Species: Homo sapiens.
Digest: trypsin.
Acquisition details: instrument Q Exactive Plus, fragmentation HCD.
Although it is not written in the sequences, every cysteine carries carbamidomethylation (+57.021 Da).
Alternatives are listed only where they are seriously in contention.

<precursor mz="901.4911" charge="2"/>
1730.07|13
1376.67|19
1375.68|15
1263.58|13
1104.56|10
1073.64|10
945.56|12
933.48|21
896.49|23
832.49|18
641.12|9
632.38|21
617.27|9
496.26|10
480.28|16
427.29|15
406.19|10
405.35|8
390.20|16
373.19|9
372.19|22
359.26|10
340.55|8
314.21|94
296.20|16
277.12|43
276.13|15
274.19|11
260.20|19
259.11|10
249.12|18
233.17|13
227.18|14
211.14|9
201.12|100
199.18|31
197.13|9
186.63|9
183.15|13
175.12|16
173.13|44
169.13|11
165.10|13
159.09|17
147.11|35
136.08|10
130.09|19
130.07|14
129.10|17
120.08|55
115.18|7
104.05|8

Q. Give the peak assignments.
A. y1 (147.11); y2 (260.20); y3 (359.26); y5 (632.38); y7 (933.48); y11 (1375.68); b2 (201.12); b3 (314.21); b4 (427.29); y1-H2O (129.10); y1-NH3 (130.09); b3-H2O (296.20); a2 (173.13); LL-CO internal (199.18); LL internal (227.18); SWV internal (373.19); immonium W (159.09)

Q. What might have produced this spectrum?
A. SLLILDDVWDSWVLK (confidence 0.99)

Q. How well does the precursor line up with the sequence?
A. Referenced to the computed m/z of 901.4904, the error is +0.8 ppm.

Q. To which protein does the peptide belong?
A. Apoptotic protease-activating factor 1 (APAF1, O14727), residues 238 to 252.

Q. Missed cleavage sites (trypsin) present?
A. Missed sites: 0.